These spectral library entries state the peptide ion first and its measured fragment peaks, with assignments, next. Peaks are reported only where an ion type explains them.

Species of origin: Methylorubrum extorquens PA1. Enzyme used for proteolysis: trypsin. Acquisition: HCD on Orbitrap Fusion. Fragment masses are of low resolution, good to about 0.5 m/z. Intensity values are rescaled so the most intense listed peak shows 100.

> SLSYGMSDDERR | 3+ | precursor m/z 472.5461
136.07 8 imm. Y
157.07 19 y1-H2O
173.13 73 a2
175.07 15 y1
201.13 20 b2
288.14 13 b3
331.25 7 y2
460.37 7 y3
483.41 31 y8^2+
564.78 17 y9^2+
608.30 100 y10^2+
Probability correct: 0.99

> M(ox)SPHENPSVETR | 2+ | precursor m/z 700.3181
175.25 8 y1
235.18 13 b2
276.19 20 y2
405.34 8 y3
441.42 7 a4
583.43 100 y10^2+
598.41 11 b5
627.03 14 y11^2+
688.48 41 y6
691.47 29 precursor-H2O^2+
802.59 30 y7
809.31 8 b7
931.55 29 y8
1068.69 8 y9
1165.72 7 y10
Probability correct: 0.99